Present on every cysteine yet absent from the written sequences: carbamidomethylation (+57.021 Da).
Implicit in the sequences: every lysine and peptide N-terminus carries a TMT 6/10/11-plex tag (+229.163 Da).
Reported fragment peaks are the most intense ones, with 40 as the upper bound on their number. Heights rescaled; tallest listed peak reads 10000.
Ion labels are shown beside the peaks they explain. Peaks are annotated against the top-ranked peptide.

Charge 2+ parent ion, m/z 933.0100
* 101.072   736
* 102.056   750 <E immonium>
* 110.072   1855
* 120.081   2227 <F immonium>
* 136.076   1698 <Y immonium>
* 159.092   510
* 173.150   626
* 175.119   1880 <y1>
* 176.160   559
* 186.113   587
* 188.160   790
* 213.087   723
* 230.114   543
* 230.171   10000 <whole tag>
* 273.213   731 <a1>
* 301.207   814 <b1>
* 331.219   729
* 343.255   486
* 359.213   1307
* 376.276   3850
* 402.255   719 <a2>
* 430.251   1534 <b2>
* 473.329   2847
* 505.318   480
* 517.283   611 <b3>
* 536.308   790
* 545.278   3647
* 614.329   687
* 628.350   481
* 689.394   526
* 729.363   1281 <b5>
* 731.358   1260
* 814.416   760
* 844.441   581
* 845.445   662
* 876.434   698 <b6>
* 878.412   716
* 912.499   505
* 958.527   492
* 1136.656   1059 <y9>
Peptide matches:
1. AESPDFPYLNTLLR (prob. 0.99)
Chemical formula: C83[13C]4H134N19[15N]O25; Calculated mass: 1863.9934 Da; Matched intensity: 46%; Cleavages seen: 6 of 13; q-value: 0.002; Species: Mus musculus; Measured neutral mass: 1864.005 Da; Order taken from the database: P4-D5, P7-L13

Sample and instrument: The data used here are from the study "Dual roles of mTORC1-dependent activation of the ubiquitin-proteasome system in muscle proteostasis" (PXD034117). Sample organism: Mus musculus. Recorded for this sample: material: skeletal muscle. The protease used was trypsin. Data were collected on Q Exactive HF.